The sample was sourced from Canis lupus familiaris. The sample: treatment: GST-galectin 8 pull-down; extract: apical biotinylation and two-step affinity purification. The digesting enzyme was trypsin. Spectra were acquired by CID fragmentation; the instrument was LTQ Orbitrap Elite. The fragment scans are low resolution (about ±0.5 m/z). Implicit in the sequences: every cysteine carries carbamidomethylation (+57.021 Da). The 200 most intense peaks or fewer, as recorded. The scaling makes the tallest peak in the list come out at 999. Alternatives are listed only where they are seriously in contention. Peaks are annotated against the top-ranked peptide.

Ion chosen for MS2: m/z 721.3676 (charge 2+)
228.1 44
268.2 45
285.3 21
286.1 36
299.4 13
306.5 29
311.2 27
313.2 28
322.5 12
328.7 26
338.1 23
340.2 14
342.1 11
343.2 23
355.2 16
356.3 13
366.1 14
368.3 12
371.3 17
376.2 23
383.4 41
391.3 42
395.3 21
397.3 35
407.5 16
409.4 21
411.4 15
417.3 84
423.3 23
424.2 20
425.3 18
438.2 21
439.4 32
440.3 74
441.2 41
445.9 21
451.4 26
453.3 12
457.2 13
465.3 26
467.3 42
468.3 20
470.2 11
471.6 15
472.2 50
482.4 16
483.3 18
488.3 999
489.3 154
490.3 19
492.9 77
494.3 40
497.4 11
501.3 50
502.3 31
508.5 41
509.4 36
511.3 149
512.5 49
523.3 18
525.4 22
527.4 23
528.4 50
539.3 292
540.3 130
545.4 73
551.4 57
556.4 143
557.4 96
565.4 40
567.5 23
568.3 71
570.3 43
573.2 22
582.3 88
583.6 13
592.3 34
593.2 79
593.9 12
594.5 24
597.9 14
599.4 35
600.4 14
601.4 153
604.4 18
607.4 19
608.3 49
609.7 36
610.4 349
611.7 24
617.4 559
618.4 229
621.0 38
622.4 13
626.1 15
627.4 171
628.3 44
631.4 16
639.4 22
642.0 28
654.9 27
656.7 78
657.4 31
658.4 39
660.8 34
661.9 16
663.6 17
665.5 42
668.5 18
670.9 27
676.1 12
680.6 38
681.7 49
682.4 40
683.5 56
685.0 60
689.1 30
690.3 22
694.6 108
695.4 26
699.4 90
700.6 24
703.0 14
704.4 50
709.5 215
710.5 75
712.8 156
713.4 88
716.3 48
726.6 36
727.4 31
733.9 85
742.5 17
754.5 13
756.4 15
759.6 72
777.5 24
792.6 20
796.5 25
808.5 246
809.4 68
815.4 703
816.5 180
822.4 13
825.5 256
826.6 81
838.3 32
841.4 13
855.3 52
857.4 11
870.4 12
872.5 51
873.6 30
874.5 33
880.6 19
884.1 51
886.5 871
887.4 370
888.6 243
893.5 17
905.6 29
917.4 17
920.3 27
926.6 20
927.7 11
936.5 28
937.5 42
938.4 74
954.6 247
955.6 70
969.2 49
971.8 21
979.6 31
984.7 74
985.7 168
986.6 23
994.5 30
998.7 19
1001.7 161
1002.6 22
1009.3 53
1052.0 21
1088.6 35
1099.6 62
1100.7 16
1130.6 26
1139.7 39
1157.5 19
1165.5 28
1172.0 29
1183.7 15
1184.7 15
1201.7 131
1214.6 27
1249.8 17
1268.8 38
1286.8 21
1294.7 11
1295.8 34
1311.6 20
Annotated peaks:
* 488.3 = y(4)
* 886.5 = y(8)
* 815.4 = y(7)
* 617.4 = y(5)
* 887.4 = y(8) isotope
* 610.4 = b(7)-NH3
* 539.3 = b(6)-NH3
* 825.5 = b(9)
* 954.6 = b(10)
* 808.5 = b(9)-NH3
* 618.4 = y(5) isotope
* 709.5 = b(8)-NH3
* 816.5 = y(7) isotope
* 627.4 = b(7)
* 985.7 = y(9)
* 712.8 = p-H2O++
* 489.3 = y(4) isotope
* 556.4 = b(6)
* 540.3 = b(6)-NH3 isotope
* 699.4 = y(6)-NH3
* 826.6 = b(9) isotope
* 710.5 = b(8)-NH3 isotope
* 440.3 = b(5)-NH3
* 955.6 = b(10) isotope
* 809.4 = b(9)-NH3 isotope
* 1099.6 = y(10)
* 528.4 = a(6)
* 628.3 = b(7) isotope
* 391.3 = y(3)
* 1214.6 = y(11)
* 986.6 = y(9) isotope
* 343.2 = b(4)
* 1100.7 = y(10) isotope
Call: VGADNVAVVEPSER
Match probability: 0.99
Alternatives: none in contention
Mods: none
Molecular formula: C60H100N18O23
Monoisotopic mass: 1440.7209 Da
Precursor error: -0.2 ppm
Matched intensity: 55%
Cleavages seen: 8 of 13
Protein: Sulfide:quinone oxidoreductase, mitochondrial (SQOR, A0A8C0RIL1)
Residues: 66-79
Measured neutral mass: 1440.721 Da